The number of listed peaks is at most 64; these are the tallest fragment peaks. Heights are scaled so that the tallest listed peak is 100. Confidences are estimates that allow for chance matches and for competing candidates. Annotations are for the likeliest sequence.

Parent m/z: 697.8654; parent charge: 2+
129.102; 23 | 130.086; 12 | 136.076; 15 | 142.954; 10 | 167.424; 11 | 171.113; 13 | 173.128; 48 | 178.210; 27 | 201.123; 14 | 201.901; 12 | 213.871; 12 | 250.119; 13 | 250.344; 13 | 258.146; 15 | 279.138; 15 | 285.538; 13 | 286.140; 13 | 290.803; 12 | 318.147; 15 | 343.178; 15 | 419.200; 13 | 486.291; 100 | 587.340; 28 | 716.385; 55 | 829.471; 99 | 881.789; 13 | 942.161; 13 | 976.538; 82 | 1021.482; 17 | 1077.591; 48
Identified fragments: y4+ 486.291; y5+ 587.340; y6+ 716.385; y7+ 829.471; y8+ 976.538; y9+ 1077.591; b2+ 171.113; b3+ 318.147; b4+ 419.200; y1-H2O+ 129.102; y1-NH3+ 130.086; y2-H2O+ 258.146
What it could be:
  LGM[Oxidation]TFLETPLEK [99%]
Modifications: oxidation on M3
Explained intensity: 64%
Backbone bonds with an ion: 7 of 11
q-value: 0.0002
Protein match: tRNA (guanosine(18)-2'-O)-methyltransferase TARBP1 (LOC113497721, A0A7E5VXZ8)

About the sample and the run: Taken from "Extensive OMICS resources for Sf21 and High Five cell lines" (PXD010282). The study covers Spodoptera frugiperda and Trichoplusia ni. Sample details: strain: High Five; material: cells; extract: tryptic peptides, high pH reversed-phase prefractionated; method: MaxQuant Andromeda peak list, HCD FTMS. The digesting enzyme was trypsin. Charge deconvolution was applied to those fragments whose charge was readable.